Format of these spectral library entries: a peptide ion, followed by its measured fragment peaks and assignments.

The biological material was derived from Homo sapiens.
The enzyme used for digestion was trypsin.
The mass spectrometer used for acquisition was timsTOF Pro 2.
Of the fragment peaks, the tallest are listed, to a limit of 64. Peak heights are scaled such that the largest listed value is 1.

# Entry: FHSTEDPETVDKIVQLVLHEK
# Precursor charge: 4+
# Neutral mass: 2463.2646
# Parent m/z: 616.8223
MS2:
223.106|0.087;285.135|0.228 b2;362.021|0.064;372.166|0.065 b3;413.223|0.101;433.154|0.089 int STED;433.754|0.065 y7^2+;439.235|0.062;514.051|0.066;524.229|0.063
526.294|0.173 y4;551.304|0.089;552.200|0.124;570.229|0.069;574.259|0.086 a5;577.403|0.120;578.316|0.077;583.335|0.155 y15^3+;583.625|0.061;584.240|0.070 b5-H2O
601.554|0.135;602.250|0.176 b5;608.819|0.103;625.366|0.288 y5;634.319|0.062;661.409|0.088;664.271|0.073;667.302|0.060;671.277|0.076;698.905|0.061
699.330|0.105;717.288|1.000 b6;737.301|0.084;738.460|0.270 y6;750.337|0.226;750.859|0.062;753.482|0.068;761.954|0.130;766.345|0.083;773.448|0.086
783.421|0.073;784.357|0.074;796.484|0.096;823.971|0.079;828.395|0.066;848.053|0.060;866.496|0.114 y7;914.486|0.070;918.389|0.059;959.504|0.060
961.970|0.065;1016.944|0.081;1205.565|0.089;1420.839|0.183 y12;1480.656|0.131;1515.786|0.097;1521.897|0.456 y13;1583.777|0.089;1746.986|0.198;1748.187|0.061
1763.776|0.086;1794.996|0.091;2228.973|0.114;2447.278|0.273
//
Probability: 0.99

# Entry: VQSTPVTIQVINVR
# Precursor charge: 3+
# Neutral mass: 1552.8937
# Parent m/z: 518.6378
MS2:
274.189|0.054 y2;298.176|0.122 int TPV;299.146|0.040;317.163|0.059;326.426|0.036;327.142|0.058;353.152|0.039;385.203|0.051;388.227|0.206 y3;398.208|0.071 b4-H2O
401.221|0.038;411.244|0.049;416.221|0.095 b4;440.255|0.048;446.256|0.051;450.213|0.045;481.281|0.037;484.272|0.081;485.286|0.042;495.259|0.041 b5-H2O
501.318|0.345 y4;510.315|0.069;513.392|0.041;526.246|0.036;532.281|0.045;558.359|0.061;560.301|0.068;561.835|0.044;568.316|0.065;575.313|0.072
578.319|0.040;593.330|0.041;596.335|0.059;600.381|0.659 y5;612.435|0.042;627.314|0.054;646.415|0.037;648.355|0.052;654.924|0.062;668.374|0.039
670.422|0.043;673.371|0.062;677.349|0.061;695.365|0.195 b7-H2O;697.375|0.054;710.465|0.058;711.418|0.120 y6-NH3;712.295|0.062;728.438|1.000 y6;792.454|0.055
808.450|0.042 b8-H2O;808.630|0.039;826.466|0.071 b8;841.528|0.297 y7;924.563|0.050 y8-H2O;926.558|0.048;937.468|0.045;937.959|0.057;942.560|0.262 y8;944.562|0.049
954.510|0.038 b9;1054.803|0.044;1066.501|0.039;1307.696|0.052
//
Probability: 0.99